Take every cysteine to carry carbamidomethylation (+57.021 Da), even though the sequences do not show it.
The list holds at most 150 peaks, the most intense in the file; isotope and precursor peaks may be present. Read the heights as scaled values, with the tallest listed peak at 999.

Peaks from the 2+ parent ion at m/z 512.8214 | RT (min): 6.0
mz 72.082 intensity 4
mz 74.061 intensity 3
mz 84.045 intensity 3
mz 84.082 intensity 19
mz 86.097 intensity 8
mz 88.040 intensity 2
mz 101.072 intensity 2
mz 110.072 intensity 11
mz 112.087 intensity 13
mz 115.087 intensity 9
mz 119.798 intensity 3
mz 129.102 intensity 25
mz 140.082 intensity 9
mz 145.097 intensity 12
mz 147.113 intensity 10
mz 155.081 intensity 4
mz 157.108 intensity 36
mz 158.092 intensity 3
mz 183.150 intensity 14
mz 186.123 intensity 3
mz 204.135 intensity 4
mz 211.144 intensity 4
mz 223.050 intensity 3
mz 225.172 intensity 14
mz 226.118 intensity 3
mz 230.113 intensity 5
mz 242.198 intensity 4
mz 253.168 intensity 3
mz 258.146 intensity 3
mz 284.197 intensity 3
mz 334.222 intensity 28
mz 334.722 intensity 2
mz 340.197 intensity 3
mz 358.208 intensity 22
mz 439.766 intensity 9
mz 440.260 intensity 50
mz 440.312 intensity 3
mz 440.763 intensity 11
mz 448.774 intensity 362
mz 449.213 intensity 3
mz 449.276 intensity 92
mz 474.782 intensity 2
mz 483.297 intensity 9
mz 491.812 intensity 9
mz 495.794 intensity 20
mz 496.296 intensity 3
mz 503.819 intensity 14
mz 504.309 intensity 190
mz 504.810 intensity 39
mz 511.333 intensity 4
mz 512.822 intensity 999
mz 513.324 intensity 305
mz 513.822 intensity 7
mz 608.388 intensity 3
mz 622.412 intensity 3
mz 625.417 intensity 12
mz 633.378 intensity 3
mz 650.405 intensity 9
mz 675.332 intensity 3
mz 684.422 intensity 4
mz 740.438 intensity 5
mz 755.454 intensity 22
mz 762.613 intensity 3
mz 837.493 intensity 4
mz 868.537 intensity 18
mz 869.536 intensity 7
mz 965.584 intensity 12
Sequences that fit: {"RIAVARPGGK": 0.90}
Theoretical neutral mass: 1023.6301 Da
Share of listed intensity explained: 70%
Neutral mass: 1023.628 Da
Annotated peaks: 72.082: Imm-V | 84.082: Imm-K-NH3 | 86.097: Imm-L/I | 112.087: Imm-R-NH3 | 129.102: y1-H2O | 147.113: y1 | 186.123: y2-H2O | 204.135: y2 | 242.198: a2 | 253.168: b2-NH3 | 284.197: IAV internal | 334.222: b6^2+ | 334.722: b6^2+ iso1 | 340.197: y4-H2O | 358.208: y4 | 439.766: b9^2+ | 503.819: p-H2O^2+ | 504.309: p-NH3^2+ | 504.810: p-NH3^2+ iso1 | 512.822: p^2+ | 513.324: p^2+ iso1 | 513.822: p^2+ iso2 | 650.405: b6-NH3 | 684.422: y7 | 755.454: y8 | 868.537: y9 | 869.536: y9 iso1

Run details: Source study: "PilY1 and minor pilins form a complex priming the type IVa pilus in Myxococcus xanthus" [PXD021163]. The sample originates from Myxococcus xanthus DK 1622. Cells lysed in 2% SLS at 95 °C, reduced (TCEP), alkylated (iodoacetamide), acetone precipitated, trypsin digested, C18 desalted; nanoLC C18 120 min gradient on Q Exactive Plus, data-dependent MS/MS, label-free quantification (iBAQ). Sample details: strain: DK1622 derivative. Digestion: trypsin.